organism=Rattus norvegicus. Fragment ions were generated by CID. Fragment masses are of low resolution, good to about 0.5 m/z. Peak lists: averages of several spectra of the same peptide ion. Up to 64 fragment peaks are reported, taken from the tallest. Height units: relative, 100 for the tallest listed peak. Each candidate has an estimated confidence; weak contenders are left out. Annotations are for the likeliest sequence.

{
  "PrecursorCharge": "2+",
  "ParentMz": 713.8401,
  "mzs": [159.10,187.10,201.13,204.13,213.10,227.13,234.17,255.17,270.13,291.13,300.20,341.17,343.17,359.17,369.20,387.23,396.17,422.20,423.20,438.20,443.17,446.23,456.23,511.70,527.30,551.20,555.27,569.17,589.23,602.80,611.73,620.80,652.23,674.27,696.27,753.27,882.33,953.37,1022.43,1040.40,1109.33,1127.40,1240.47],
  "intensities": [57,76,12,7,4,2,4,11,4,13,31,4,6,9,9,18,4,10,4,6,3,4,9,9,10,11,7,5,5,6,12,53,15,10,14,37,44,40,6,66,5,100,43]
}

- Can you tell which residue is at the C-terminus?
  Lysine [K].

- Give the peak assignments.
  159.10  a_2
187.10  b_2
204.13  y_2
291.13  y_3
300.20  b_3
359.17  a_4
369.20  b_4-H2O
387.23  b_4
422.20  y_4
423.20  y_4 iso1
446.23  a_5
456.23  b_5-H2O
511.70  y_10-H2O²⁺
527.30  b_6-H2O
551.20  y_5
555.27  y_11-H2O²⁺
611.73  y_12-H2O²⁺
620.80  y_12²⁺
652.23  y_6
674.27  b_7
753.27  y_7
882.33  y_8
953.37  y_9
1022.43  y_10-H2O
1040.40  y_10
1109.33  y_11-H2O
1127.40  y_11
1240.47  y_12

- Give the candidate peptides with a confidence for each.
  SVLSSAETTEMSGK
Match probability: 99%
Close rivals: -

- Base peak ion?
  The peak at m/z 1127.40 comes from y_11, that is, the last 11 residues (SSAETTEMSGK), charge 1+.

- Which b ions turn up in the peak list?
  b2, b3, b4 and b7.

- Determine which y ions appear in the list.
  y2, y3, y4, y5, y6, y7, y8, y9, y10, y11 and y12.

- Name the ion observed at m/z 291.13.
  m/z 291.13 represents y_3, namely the last 3 residues (SGK), charge 1+.